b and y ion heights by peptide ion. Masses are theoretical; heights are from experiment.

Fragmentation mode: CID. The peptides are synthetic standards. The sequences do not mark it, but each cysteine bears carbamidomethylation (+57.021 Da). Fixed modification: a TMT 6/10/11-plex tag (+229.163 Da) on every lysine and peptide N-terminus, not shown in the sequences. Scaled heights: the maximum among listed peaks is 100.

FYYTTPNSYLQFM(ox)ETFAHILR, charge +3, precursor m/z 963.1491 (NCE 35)
288.203 5 y2
377.239 9 b1
401.287 7 y3
493.775 2 y8²⁺
538.346 27 y4
540.302 11 b2
567.292 2 y9²⁺
609.383 32 y5
640.826 9 y10²⁺
703.365 25 b3
704.856 11 y11²⁺
756.452 30 y6
761.398 16 y12²⁺
804.413 45 b4
842.929 14 y13²⁺
857.499 34 y7
886.445 9 y14²⁺
905.461 100 b5
943.467 20 y15²⁺
986.542 41 y8
991.993 11 y16²⁺
1002.513 2 b6
1042.517 18 y17²⁺
1093.041 5 y18²⁺
1116.556 39 b7
1133.577 30 y9
1174.573 5 y19²⁺
1203.588 18 b8
1244.080 27 b18²⁺
1256.104 9 y20²⁺
1280.646 41 y10
1300.622 27 b19²⁺
1357.164 14 b20²⁺
1366.652 34 b9
1408.704 20 y11
1479.736 23 b10
1521.788 9 y12
1607.794 16 b11
1754.863 5 b12
1771.884 5 y14

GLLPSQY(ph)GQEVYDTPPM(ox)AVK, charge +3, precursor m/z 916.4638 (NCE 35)
287.192 1 b1
376.276 30 y1
395.738 5 y5²⁺
400.276 5 b2
444.265 100 y6²⁺
475.344 8 y2
494.789 12 y7²⁺
513.360 38 b3
546.381 9 y3
552.302 3 y8²⁺
610.413 1 b4
633.834 13 y9²⁺
683.368 8 y10²⁺
693.417 2 y4
697.445 3 b5
747.889 3 y11²⁺
790.469 17 y5
811.919 4 y12²⁺
825.503 8 b6
840.429 6 y13²⁺
887.522 98 y6
961.944 3 y14²⁺
988.570 12 y7
1068.533 7 b7
1069.489 4 y16²⁺
1103.597 16 y8
1118.016 4 y17²⁺
1125.554 4 b8
1174.558 2 y18²⁺
1231.100 2 y19²⁺
1253.613 7 b9
1266.660 11 y9
1365.729 1 y10
1382.656 10 b10
1481.724 23 b11
1644.787 9 b12
1759.814 6 b13
1860.862 20 b14

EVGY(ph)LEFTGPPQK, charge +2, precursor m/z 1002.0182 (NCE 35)
359.213 24 b1
376.276 60 y1
428.758 2 y6²⁺
458.281 24 b2
502.292 1 y7²⁺
504.334 7 y2
515.303 14 b3
566.814 1 y8²⁺
601.387 27 y3
623.356 1 y9²⁺
698.440 93 y4
744.870 2 y10²⁺
755.461 100 y5
758.332 38 b4
773.381 7 y11²⁺
822.915 5 y12²⁺
856.509 54 y6
871.416 84 b5
1003.577 2 y7
1132.620 26 y8
1147.527 35 b7
1245.704 26 y9
1248.575 11 b8
1305.597 30 b9
1402.649 5 b10
1488.734 5 y10
1499.702 2 b11
1545.755 19 y11
1627.761 16 b12
1644.824 15 y12

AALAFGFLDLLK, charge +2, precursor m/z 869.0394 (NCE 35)
301.207 12 b1
372.244 22 b2
376.276 50 y1
485.328 37 b3
489.360 17 y2
556.366 48 b4
602.444 100 y3
626.879 1 y9²⁺
703.434 32 b5
717.471 20 y4
718.939 2 y11²⁺
760.456 16 b6
830.555 16 y5
907.524 21 b7
977.623 11 y6
1020.608 16 b8
1034.645 38 y7
1135.635 86 b9
1181.713 38 y8
1248.719 17 b10
1252.750 34 y9
1361.803 28 b11
1365.834 11 y10
1436.871 11 y11

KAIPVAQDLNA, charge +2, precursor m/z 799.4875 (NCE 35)
484.339 7 b5²⁺
519.857 5 b6²⁺
560.267 1 y5
583.887 14 b7²⁺
587.428 4 b1
631.305 3 y6
641.400 100 b8²⁺
658.465 7 b2
697.942 54 b9²⁺
754.964 84 b10²⁺
771.549 40 b3
827.426 14 y8
940.510 2 y9
967.670 13 b5
1011.547 1 y10
1038.708 9 b6
1166.766 4 b7
1281.793 2 b8
1394.877 1 b9

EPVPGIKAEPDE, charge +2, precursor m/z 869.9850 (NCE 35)
359.213 27 b1
360.140 6 y3
456.266 7 b2
555.334 24 b3
590.379 13 b7²⁺
592.822 11 y9²⁺
625.897 13 b8²⁺
690.419 64 b9²⁺
690.882 32 y11²⁺
709.408 2 b5
738.945 3 b10²⁺
796.458 100 b11²⁺
822.492 6 b6
917.478 7 y6
1030.562 2 y7
1087.583 2 y8
1179.750 2 b7
1184.636 43 y9
1250.787 2 b8
1283.704 1 y10
1379.830 5 b9
1380.757 35 y11

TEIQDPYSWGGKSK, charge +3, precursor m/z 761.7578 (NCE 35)
331.218 3 b1
376.276 2 y1
439.297 2 y4²⁺
460.260 8 b2
463.308 3 y2
467.808 4 y5²⁺
560.848 4 y6²⁺
573.345 5 b3
604.364 5 y7²⁺
685.895 2 y8²⁺
701.403 5 b4
734.422 100 y9²⁺
791.935 4 y10²⁺
816.430 65 b5
855.964 2 y11²⁺
877.587 2 y4
910.983 2 b12²⁺
912.506 5 y12²⁺
913.483 6 b6
934.609 7 y5
954.499 2 b13²⁺
977.028 2 y13²⁺
1076.546 2 b7
1120.688 2 y6
1163.578 1 b8
1207.720 2 y7
1349.657 1 b9
1467.836 2 y9

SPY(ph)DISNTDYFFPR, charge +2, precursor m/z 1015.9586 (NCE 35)
317.202 14 b1
414.255 2 b2
419.240 9 y3
473.227 3 y7²⁺
566.309 8 y4
573.764 1 y9²⁺
630.306 1 y10²⁺
657.285 4 b3
687.820 2 y11²⁺
729.372 100 y5
772.312 37 b4
809.335 2 y12²⁺
844.399 14 y6
857.861 8 y13²⁺
885.396 12 b5
945.446 9 y7
972.428 16 b6
1059.489 8 y8
1086.471 4 b7
1146.521 16 y9
1187.518 3 b8
1259.605 50 y10
1302.545 40 b9
1374.632 4 y11
1465.609 4 b10
1612.677 7 b11
1617.662 4 y12
1714.715 49 y13
1759.745 7 b12
1856.798 3 b13

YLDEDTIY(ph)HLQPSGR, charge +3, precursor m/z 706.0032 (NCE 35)
232.140 3 y2
272.646 4 y5²⁺
319.172 2 y3
329.188 2 y6²⁺
393.234 3 b1
397.717 13 y7²⁺
416.225 74 y4
506.318 6 b2
519.232 27 y8²⁺
544.284 34 y5
575.774 9 y9²⁺
621.345 36 b3
626.298 41 y10²⁺
657.368 49 y6
683.811 23 y11²⁺
730.321 53 b9²⁺
748.332 11 y12²⁺
750.387 13 b4
786.863 45 b10²⁺
794.427 25 y7
805.846 3 y13²⁺
850.892 100 b11²⁺
862.388 5 y14²⁺
865.414 40 b5
899.419 11 b12²⁺
942.935 7 b13²⁺
966.462 19 b6
971.445 15 b14²⁺
1037.456 17 y8
1079.546 13 b7
1150.541 3 y9
1251.588 4 y10
1322.575 14 b8

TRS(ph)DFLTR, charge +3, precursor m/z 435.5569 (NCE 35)
175.119 8 y1
244.163 6 b2²⁺
268.663 1 y4²⁺
276.167 8 y2
327.662 20 b3²⁺
331.218 1 b1
385.176 60 b4²⁺
389.251 18 y3
409.676 100 y6²⁺
458.710 11 b5²⁺
487.319 2 b2
515.252 8 b6²⁺
536.319 42 y4
565.776 6 b7²⁺
651.346 12 y5
654.317 2 b3

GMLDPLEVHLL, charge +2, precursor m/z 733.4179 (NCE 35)
382.245 7 y3
481.313 4 y4
531.316 2 b3
610.356 5 y5
611.329 100 b9²⁺
646.343 54 b4
667.871 55 b10²⁺
743.396 1 b5
820.493 23 y7
856.480 5 b6
985.523 23 b7
1084.591 42 b8

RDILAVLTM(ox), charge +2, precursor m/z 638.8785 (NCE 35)
267.101 28 y2
380.185 17 y3
399.755 17 b5²⁺
449.290 50 b6²⁺
501.298 28 b2
505.832 89 b7²⁺
556.355 100 b8²⁺
614.382 6 b3
727.466 17 b4
776.459 6 y7
798.503 28 b5
897.572 61 b6
1010.656 56 b7
1111.704 11 b8